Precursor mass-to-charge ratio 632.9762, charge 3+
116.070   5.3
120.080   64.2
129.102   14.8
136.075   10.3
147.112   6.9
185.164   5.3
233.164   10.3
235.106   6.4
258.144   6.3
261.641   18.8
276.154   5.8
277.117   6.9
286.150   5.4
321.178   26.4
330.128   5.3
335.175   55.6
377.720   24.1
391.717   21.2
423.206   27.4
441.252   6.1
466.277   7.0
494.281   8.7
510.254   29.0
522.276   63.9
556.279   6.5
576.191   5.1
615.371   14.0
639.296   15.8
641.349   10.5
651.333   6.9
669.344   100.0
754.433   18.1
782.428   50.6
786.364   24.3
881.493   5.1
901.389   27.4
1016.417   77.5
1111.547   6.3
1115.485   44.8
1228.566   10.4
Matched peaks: 147.11: y1, 276.15: y2, 510.25: y4, 639.30: y5, 786.36: y6, 901.39: y7, 1016.42: y8, 1115.49: y9, 1228.57: y10, 286.15: b2, 423.21: b3, 522.28: b4, 261.64: b4++, 669.34: b5, 335.18: b5++, 782.43: b6, 391.72: b6++, 881.49: b7, 441.25: b7++, 1111.55: b9, 556.28: b9++, 129.10: y1-H2O, 258.14: y2-H2O, 651.33: b5-H2O, 494.28: a4, 641.35: a5, 754.43: a6, 235.11: internal-SF, 277.12: internal-FE, 330.13: internal-VDD, 120.08: imm(F)
Hits:
- ERHVFIVDDFESFEK, 99%
Modified residues: none; Calculated monoisotopic mass: 1895.9054 Da; Bonds covered: 12 of 14; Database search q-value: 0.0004

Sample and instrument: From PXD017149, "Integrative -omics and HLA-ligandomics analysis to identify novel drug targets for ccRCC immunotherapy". Derived from Homo sapiens. Recorded for this sample: material: tumor tissue; clinical group: clear cell renal cell carcinoma; extract: HLA class II peptides (Tü39 and L243 immunoprecipitation). The workflow contained no protease digestion step. The instrument in this experiment was LTQ Orbitrap; ions were fragmented by HCD.